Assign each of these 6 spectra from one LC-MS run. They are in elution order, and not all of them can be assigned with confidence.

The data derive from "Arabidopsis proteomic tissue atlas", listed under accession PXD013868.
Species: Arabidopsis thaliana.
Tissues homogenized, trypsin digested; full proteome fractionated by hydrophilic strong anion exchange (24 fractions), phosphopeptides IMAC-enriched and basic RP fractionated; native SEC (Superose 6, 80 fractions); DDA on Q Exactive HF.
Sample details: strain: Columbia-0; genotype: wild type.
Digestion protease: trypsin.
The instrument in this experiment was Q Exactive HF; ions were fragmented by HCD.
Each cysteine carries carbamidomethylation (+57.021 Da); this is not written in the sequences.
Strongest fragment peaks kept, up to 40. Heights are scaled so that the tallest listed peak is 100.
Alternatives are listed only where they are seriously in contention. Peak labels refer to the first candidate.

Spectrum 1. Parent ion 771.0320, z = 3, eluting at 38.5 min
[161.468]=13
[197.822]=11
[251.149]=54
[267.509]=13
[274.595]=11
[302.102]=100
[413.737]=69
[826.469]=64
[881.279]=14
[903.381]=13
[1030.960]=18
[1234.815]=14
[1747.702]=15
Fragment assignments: 251.149 b2, 413.737 y7(2+), 826.469 y7
Assignment: LHANAEESSDDVTDPPKVEEK picked at isotope +1
Posterior probability: 0.50
Could also be: LHAN[+0.9840]AEESSDDVTDPPKVEEK (0.05)

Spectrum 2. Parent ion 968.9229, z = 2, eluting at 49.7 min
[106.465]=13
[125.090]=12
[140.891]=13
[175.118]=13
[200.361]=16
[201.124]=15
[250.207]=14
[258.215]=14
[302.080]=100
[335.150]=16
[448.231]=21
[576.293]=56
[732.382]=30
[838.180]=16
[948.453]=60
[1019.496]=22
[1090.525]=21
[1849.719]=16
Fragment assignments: 175.118 y1, 201.124 a2, 335.150 y2, 448.231 y3, 576.293 y4, 732.382 y6, 948.453 y8, 1019.496 y9, 1090.525 y10
Assignment: EVDADSNDAASEGVQLCR picked at isotope +1
Posterior probability: 0.90
PTMs: only the fixed ones
Molecular formula: C75H122N24O34S
Intensity explained: 54%
Bonds covered: 8 of 17

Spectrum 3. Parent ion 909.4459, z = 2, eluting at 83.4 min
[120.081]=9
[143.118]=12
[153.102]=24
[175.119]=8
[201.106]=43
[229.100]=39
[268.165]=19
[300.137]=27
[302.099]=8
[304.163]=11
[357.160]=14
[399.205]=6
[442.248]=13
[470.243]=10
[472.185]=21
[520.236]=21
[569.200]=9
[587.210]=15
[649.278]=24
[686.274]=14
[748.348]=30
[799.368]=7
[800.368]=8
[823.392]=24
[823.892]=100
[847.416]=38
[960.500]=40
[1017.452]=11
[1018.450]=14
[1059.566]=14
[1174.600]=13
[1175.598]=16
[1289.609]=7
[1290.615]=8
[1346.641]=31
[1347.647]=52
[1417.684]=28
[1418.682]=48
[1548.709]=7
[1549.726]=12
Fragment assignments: 143.118 a2, 153.102 b2-H2O, 175.119 y1, 201.106 PM-CO internal, 229.100 PM internal, 268.165 b3, 300.137 PMA internal, 304.163 y2, 357.160 PMAG internal, 399.205 b4, 442.248 a5, 470.243 b5, 472.185 PMAGD internal, 520.236 y4, 587.210 PMAGDD internal, 649.278 y5, 748.348 y6, 823.392 y15(2+), 823.892 y15(2+) iso1, 847.416 y7, 960.500 y8, 1059.566 y9, 1174.600 y10, 1175.598 y10 iso1, 1289.609 y11, 1290.615 y11 iso1, 1346.641 y12, 1347.647 y12 iso1, 1417.684 y13, 1418.682 y13 iso1, 1548.709 y14
Assignment: GLPMAGDDVIVVESEER picked at isotope +2
Posterior probability: 0.99
PTMs: none
Molecular formula: C76H126N20O29S
Intensity explained: 89%
Bonds covered: 14 of 16

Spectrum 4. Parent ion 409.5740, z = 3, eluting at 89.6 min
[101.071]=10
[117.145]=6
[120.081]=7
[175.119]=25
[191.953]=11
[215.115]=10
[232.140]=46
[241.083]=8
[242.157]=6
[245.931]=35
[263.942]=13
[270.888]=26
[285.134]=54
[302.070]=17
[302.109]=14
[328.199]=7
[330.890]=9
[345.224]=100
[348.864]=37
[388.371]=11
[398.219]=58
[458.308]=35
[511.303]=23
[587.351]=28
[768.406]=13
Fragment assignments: 101.071 Q immonium, 120.081 F immonium, 175.119 y1, 215.115 y2-NH3, 232.140 y2, 285.134 b2, 328.199 y3-NH3, 345.224 y3, 398.219 b3, 458.308 y4, 511.303 b4, 587.351 y5, 768.406 b6
Assignment: FHIIQELLGR picked at isotope +1
Posterior probability: 0.99
PTMs: none
Molecular formula: C57H92N16O14
Intensity explained: 68%
Bonds covered: 8 of 9

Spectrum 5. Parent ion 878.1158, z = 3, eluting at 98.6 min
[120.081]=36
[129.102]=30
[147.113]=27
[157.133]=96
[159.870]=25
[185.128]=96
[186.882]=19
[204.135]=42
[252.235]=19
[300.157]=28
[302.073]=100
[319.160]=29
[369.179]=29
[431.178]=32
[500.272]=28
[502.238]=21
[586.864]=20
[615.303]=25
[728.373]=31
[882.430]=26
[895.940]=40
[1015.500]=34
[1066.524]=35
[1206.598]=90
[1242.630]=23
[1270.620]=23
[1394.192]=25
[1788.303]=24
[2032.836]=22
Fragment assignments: 120.081 F immonium, 129.102 y1-H2O, 147.113 y1, 157.133 a2, 185.128 b2, 204.135 y2, 300.157 b3, 319.160 y3, 369.179 b4-H2O, 431.178 N[+0.9840]SID internal, 500.272 b5, 615.303 b6, 728.373 b7, 882.430 y8, 895.940 y16(2+), 1066.524 y19(2+), 1206.598 y11
Assignment: IAN[+0.9840]SIDLIGYVHQPVQFDSTLDGK picked at isotope +1
Posterior probability: 0.90
PTMs: deamidation on N3
Molecular formula: C118H183N29O39
Intensity explained: 67%
Bonds covered: 11 of 23

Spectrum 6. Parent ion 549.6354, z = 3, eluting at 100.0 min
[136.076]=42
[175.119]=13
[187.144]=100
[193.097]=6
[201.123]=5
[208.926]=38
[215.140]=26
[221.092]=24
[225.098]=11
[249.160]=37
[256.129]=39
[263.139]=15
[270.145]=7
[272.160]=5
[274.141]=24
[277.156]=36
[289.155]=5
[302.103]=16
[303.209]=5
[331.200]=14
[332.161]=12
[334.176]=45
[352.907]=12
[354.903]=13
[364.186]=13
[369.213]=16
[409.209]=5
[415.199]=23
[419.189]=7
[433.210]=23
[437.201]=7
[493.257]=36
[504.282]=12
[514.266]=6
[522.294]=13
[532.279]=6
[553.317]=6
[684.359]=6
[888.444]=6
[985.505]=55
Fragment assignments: 136.076 Y immonium, 175.119 y1, 187.144 a2, 193.097 GY-CO internal, 215.140 b2, 221.092 GY internal, 249.160 YL-CO internal, 272.160 b3, 277.156 YL internal, 334.176 y5-NH3(2+), 493.257 y8(2+), 553.317 y4, 684.359 y5, 888.444 y7, 985.505 y8
Assignment: TLGYLIPGFMHLQR picked at isotope +1
Posterior probability: 0.99
PTMs: none
Molecular formula: C77H120N20O18S
Intensity explained: 56%
Bonds covered: 7 of 13